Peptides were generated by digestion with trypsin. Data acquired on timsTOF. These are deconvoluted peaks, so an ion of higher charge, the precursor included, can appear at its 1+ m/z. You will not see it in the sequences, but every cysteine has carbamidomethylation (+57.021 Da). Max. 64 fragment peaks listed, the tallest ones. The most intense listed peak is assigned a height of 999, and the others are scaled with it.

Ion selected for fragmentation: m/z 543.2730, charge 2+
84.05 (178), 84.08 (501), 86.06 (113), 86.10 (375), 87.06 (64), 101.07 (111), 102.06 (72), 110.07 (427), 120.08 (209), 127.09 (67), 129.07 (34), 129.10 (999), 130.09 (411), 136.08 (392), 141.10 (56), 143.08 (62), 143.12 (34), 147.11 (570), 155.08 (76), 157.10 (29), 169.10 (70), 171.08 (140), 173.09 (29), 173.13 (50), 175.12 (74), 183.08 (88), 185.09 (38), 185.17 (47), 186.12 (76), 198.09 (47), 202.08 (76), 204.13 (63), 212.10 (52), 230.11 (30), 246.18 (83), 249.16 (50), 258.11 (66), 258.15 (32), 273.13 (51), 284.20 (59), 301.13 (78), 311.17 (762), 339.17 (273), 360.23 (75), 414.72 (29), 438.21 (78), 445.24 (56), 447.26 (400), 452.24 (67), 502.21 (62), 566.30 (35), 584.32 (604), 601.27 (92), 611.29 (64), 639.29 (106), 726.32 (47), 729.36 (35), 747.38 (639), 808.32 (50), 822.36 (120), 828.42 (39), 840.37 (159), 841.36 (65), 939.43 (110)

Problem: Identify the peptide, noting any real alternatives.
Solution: [-17.0265]-QAGVYHSNVK (0.99)

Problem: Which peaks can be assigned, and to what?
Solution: 84.05 = a1+; 84.08 = immonium K-NH3; 87.06 = immonium N; 101.07 = immonium Q; 110.07 = immonium H; 129.07 = internal AG; 129.10 = y1-H2O+; 130.09 = y1-NH3+; 136.08 = immonium Y; 147.11 = y1+; 155.08 = a2+; 157.10 = internal GV; 183.08 = b2+; 202.08 = internal SN; 212.10 = a3+; 246.18 = y2+; 273.13 = internal YH-CO; 301.13 = internal YH; 311.17 = a4+; 339.17 = b4+; 360.23 = y3+; 414.72 = y7-H2O++; 438.21 = internal HSNV; 447.26 = y4+; 452.24 = y8++; 502.21 = internal YHSN; 566.30 = y5-H2O+; 584.32 = y5+; 611.29 = a6+; 639.29 = b6+; 726.32 = b7+; 729.36 = y6-H2O+; 747.38 = y6+; 822.36 = b8-H2O+; 840.37 = b8+; 939.43 = b9+